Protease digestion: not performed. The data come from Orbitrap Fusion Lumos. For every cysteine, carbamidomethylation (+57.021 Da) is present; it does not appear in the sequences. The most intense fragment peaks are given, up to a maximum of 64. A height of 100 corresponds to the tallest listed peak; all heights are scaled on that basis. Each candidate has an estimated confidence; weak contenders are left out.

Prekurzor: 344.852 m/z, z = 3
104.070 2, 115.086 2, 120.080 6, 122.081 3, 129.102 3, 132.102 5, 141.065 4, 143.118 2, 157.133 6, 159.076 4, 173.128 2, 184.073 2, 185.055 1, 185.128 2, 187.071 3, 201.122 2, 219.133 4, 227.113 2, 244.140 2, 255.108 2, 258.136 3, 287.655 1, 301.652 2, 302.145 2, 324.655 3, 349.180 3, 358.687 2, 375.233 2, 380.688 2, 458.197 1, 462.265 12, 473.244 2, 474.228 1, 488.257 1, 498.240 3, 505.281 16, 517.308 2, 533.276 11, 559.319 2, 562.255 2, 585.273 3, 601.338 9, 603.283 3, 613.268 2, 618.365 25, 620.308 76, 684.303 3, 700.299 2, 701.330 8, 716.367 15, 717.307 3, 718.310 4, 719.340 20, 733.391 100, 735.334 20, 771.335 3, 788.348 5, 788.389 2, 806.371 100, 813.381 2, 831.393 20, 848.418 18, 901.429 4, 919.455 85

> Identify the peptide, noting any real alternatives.
LADDRSRSL
P(correct): 99%

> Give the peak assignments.
733.391 y6
919.455 y8
618.365 y5
831.393 y7-NH3
848.418 y7
716.367 y6-NH3
462.265 y4
601.338 y5-NH3
157.133 a2
132.102 y1
159.076 internal AD-CO
219.133 y2
187.071 internal AD
358.687 y6-NH3++
201.122 y2-H2O
185.128 b2
375.233 y3
244.140 internal RS
458.197 internal ADDR

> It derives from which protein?
Nuclear envelope integral membrane protein 2 (NEMP2, A6NFY4, Homo sapiens), residues 262 to 270.

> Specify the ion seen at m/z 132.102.
That peak, m/z 132.102, is y1: the last residue (L), charge 1+.